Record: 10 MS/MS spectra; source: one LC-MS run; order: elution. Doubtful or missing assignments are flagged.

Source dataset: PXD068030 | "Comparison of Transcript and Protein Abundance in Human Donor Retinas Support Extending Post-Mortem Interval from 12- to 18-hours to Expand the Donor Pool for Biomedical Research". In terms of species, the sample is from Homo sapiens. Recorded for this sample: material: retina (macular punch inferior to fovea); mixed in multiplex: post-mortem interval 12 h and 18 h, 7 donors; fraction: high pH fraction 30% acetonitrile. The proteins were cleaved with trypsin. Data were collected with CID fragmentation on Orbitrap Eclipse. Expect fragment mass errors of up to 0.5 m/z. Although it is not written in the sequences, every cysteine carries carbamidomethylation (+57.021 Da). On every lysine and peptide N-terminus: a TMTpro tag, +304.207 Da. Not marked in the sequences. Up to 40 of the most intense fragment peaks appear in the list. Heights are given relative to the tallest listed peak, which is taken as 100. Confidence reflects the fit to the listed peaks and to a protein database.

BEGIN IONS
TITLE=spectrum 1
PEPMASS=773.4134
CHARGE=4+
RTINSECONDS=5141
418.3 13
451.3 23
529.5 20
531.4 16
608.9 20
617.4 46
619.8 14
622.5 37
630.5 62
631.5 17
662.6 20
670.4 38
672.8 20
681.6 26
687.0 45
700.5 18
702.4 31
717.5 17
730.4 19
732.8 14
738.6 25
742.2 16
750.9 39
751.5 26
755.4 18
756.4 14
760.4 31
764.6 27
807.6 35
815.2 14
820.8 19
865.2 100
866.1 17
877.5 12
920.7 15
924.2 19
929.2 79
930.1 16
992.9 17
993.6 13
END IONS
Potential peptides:
  ILVSCNNQQDLQEWVEHLQK via the M+1 peak | 0.80
Fragment matches:
451.3 → y1
529.5 → y6^2
622.5 → y7^2
687.0 → y8^2
750.9 → y9^2
807.6 → y10^2
865.2 → y11^2
929.2 → y12^2
619.8 → y12^3
992.9 → y13^2
662.6 → y13^3
820.8 → y17^3
418.3 → b1
531.4 → b2
630.5 → b3
717.5 → b4
877.5 → b5
924.2 → b13^2
738.6 → y15^3 or b10^2
631.5 → b3+i

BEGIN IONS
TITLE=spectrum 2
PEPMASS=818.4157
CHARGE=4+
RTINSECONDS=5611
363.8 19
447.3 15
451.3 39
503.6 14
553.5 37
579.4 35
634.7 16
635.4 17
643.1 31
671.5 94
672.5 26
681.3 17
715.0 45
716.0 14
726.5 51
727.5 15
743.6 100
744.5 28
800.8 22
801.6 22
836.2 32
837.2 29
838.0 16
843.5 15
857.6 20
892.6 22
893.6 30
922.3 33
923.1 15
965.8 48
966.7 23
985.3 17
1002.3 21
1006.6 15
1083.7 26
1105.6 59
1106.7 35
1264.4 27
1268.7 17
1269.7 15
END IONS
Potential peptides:
  ANQQFLVYCEIDGSGN[+0.9840]GWTVFQK | 0.85
Formula: C135[13C]14H222N32[15N]4O44S | Protein: Fibrinogen gamma chain (FGG, P02679)
Fragment matches:
451.3 → y1
579.4 → y2
726.5 → y3
363.8 → y3^2
643.1 → y8^2
671.5 → y9^2
743.6 → y11^2
800.8 → y12^2
857.6 → y13^2
1002.3 → y15^2
1083.7 → y16^2
447.3 → b5^2
1006.6 → b6
1105.6 → b7
553.5 → b7^2
1268.7 → b8
836.2 → b11^2
965.8 → b14^2
985.3 → b15-18^2
1264.4 → b20-18^2
715.0 → y10^2 or b9^2
893.6 → b12^2 or b5
922.3 → y14^2 or b13^2
727.5 → y3+i
1106.7 → b7+i
1269.7 → b8+i

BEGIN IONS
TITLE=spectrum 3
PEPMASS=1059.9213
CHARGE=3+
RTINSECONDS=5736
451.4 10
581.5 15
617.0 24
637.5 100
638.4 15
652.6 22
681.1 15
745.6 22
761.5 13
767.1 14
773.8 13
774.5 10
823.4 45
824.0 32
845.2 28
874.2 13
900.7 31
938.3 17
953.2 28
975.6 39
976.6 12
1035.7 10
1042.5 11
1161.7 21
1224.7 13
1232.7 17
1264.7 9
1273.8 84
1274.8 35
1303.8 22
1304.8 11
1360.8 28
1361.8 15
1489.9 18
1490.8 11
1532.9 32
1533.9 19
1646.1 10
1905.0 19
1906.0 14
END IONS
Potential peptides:
  AGQTVTIWAAN[+0.9840]AGVTASPPTDLIWK | 0.80
Fragment matches:
451.4 → y1
637.5 → y2
1273.8 → y8
1360.8 → y9
681.1 → y9^2
1532.9 → y11
767.1 → y11^2
845.2 → y13^2
938.3 → y15^2
761.5 → b5
975.6 → b7
1161.7 → b8
581.5 → b8^2
1232.7 → b9
617.0 → b9^2
1303.8 → b10
652.6 → b10^2
1489.9 → b12
745.6 → b12^2
773.8 → b13^2
1646.1 → b14
823.4 → b14^2
874.2 → b15^2
1905.0 → b17
953.2 → b17^2
900.7 → b16-18^2
638.4 → y2+i
976.6 → b7+i
1274.8 → y8+i
1304.8 → b10+i
1361.8 → y9+i
1490.8 → b12+i
1533.9 → y11+i
1906.0 → b17+i

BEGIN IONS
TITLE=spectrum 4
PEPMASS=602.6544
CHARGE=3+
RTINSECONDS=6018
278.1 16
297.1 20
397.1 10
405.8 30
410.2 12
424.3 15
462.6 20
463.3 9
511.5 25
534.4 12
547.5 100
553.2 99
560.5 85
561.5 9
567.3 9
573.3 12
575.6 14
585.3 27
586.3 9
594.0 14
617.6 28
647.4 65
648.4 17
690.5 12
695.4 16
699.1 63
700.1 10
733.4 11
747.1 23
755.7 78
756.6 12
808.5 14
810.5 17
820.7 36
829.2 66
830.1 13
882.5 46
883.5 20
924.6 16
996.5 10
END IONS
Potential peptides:
  SAAIYNPVIYIM[+15.9949]M | 0.70
  SAAIYNPVIYIMM[+15.9949] | 0.20
The peaks do not settle the modification site.
Protein: Rhodopsin (RHO, P08100)
Fragment matches (best match):
297.1 → y2
410.2 → y3
573.3 → y4
882.5 → y7
996.5 → y8
463.3 → b2
534.4 → b3
647.4 → b4
810.5 → b5
405.8 → b5^2
924.6 → b6
462.6 → b6^2
511.5 → b7^2
617.6 → b9^2
699.1 → b10^2
755.7 → b11^2
829.2 → b12^2
648.4 → b4+i
883.5 → y7+i

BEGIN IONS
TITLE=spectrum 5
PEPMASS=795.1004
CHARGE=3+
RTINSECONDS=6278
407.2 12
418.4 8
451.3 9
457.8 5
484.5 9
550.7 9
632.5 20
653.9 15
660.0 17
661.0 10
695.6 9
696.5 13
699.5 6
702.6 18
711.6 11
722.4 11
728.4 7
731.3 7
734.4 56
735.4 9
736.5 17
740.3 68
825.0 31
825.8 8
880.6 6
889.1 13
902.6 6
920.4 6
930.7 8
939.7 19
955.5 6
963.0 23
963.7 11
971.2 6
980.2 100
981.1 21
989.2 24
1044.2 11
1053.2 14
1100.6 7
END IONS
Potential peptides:
  LPLAQSADYGTNLQTVQLF | 0.90
Formula: C102[13C]7H172N24[15N]2O33 | Protein: Spectrin beta chain, erythrocytic (SPTB, P11277)
Fragment matches:
407.2 → y3
418.4 → b1
699.5 → b4
457.8 → b6^2
1100.6 → b8
632.5 → b9^2
711.6 → b11^2
825.0 → b13^2
889.1 → b14^2
939.7 → b15^2
989.2 → b16^2
1053.2 → b17^2
702.6 → b11-18^2
930.7 → b15-18^2
980.2 → b16-18^2
1044.2 → b17-18^2

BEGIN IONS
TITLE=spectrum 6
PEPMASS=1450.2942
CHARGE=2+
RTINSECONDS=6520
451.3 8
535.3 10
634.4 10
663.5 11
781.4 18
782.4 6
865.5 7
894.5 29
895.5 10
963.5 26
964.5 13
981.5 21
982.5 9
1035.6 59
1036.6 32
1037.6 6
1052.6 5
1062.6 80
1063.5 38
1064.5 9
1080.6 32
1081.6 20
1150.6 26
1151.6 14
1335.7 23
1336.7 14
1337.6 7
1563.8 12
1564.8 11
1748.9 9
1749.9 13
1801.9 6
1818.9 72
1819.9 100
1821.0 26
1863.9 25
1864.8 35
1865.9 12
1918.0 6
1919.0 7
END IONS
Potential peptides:
  DDVFLSVPCILGQN[+0.9840]GISDLVK via the M+1 peak | 0.90
Formula: C117[13C]14H214N26[15N]4O40S | Protein: L-lactate dehydrogenase A chain (LDHA, P00338)
Fragment matches:
451.3 → y1
663.5 → y3
865.5 → y5
1035.6 → y7
1150.6 → y8
1335.7 → y10
1818.9 → y14
1918.0 → y15
535.3 → b2
634.4 → b3
781.4 → b4
894.5 → b5
981.5 → b6
1080.6 → b7
1337.6 → b9
1563.8 → b11
1748.9 → b13
1863.9 → b14
1801.9 → y14-17
963.5 → b6-18
1062.6 → b7-18
1052.6 → a7
782.4 → b4+i
895.5 → b5+i
964.5 → b6-18+i
982.5 → b6+i
1036.6 → y7+i
1063.5 → b7-18+i
1081.6 → b7+i
1151.6 → y8+i
1336.7 → y10+i
1564.8 → b11+i
1819.9 → y14+i
1864.8 → b14+i
1919.0 → y15+i

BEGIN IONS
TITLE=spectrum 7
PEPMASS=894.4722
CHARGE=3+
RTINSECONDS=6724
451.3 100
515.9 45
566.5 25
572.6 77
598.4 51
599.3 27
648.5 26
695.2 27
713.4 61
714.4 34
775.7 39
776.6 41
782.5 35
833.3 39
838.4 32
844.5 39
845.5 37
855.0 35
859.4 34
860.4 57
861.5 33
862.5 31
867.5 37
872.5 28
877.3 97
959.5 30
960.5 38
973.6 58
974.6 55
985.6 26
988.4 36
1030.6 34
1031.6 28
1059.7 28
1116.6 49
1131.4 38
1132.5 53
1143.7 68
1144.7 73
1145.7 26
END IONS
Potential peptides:
  LLTDILGIEDYN[+0.9840]GDMDFK | 0.80
  LLTDILGIEDYNGDMDFK via the M+1 peak | 0.10
The 1 Da shift has two readings: isotope or deamidation.
Protein: Polyribonucleotide nucleotidyltransferase 1, mitochondrial (PNPT1, Q8TCS8)
Fragment matches (best match):
451.3 → y1
598.4 → y2
713.4 → y3
844.5 → y4
959.5 → y5
1131.4 → y7
566.5 → y7^2
855.0 → y12^2
1132.5 → y17^2
860.4 → b5
973.6 → b6
1030.6 → b7
1143.7 → b8
833.3 → b12^2
714.4 → y3+i
861.5 → b5+i
1031.6 → b7+i

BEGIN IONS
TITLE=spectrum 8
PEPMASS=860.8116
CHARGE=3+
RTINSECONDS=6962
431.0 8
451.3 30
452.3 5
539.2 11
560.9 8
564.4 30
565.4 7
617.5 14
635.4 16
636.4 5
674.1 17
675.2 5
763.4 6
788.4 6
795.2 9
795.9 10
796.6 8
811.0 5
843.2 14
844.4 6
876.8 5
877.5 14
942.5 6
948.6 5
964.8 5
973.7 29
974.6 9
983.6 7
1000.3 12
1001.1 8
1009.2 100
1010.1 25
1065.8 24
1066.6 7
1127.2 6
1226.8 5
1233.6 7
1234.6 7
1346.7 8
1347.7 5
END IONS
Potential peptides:
  ALN[+0.9840]ALCDGLIDELNQALK | 0.90
Formula: C100[13C]14H192N24[15N]4O36S | Protein: Enoyl-CoA hydratase, mitochondrial (ECHS1, P30084)
Fragment matches:
451.3 → y1
564.4 → y2
635.4 → y3
763.4 → y4
877.5 → y5
788.4 → b5
948.6 → b6
1233.6 → b9
1346.7 → b10
674.1 → b10^2
795.9 → b12^2
973.7 → b15^2
1009.2 → b16^2
1065.8 → b17^2
617.5 → b9^2 or y3-18
452.3 → y1+i
565.4 → y2+i
636.4 → y3+i

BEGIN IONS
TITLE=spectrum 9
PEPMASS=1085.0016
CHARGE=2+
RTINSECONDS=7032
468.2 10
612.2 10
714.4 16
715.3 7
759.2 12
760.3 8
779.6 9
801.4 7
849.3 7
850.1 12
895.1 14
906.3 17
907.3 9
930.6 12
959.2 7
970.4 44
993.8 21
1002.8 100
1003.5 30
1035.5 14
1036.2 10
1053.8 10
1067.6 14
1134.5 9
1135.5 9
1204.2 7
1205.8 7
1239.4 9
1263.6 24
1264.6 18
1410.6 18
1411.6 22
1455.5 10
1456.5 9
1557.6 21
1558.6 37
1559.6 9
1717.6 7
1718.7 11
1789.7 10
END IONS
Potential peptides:
  YFVSEGFEFFCAQSF | 0.99
Formula: C98[13C]7H138N18[15N]2O28S | Protein: Aspartate aminotransferase, cytoplasmic (GOT1, P17174)
Fragment matches:
612.2 → y5
759.2 → y6
906.3 → y7
1035.5 → y8
1239.4 → y10
1455.5 → y12
468.2 → b1
714.4 → b3
801.4 → b4
930.6 → b5
1134.5 → b7
1263.6 → b8
1410.6 → b9
1557.6 → b10
1717.6 → b11
970.4 → b6-17
715.3 → b3+i
907.3 → y7+i
1264.6 → b8+i
1456.5 → y12+i

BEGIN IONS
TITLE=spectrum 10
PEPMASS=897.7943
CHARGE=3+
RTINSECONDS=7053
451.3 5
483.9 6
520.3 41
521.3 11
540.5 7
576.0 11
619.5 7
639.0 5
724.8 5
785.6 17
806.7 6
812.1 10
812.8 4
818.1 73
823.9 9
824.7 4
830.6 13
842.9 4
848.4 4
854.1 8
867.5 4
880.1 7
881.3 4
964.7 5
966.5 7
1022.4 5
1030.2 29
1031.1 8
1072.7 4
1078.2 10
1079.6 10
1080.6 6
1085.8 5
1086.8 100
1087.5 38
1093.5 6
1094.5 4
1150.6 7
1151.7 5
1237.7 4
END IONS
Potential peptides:
  TTFVNVIASGQFNEDMIPTVGF | 0.90
Formula: C116[13C]7H188N26[15N]2O37S | Protein: ADP-ribosylation factor-like protein 8A (ARL8A, Q96BM9)
Fragment matches:
520.3 → y5
867.5 → b5
966.5 → b6
1079.6 → b7
1150.6 → b8
576.0 → b8^2
1237.7 → b9
785.6 → b12^2
964.7 → b15^2
1030.2 → b16^2
1086.8 → b17^2
521.3 → y5+i
1080.6 → b7+i
1151.7 → b8+i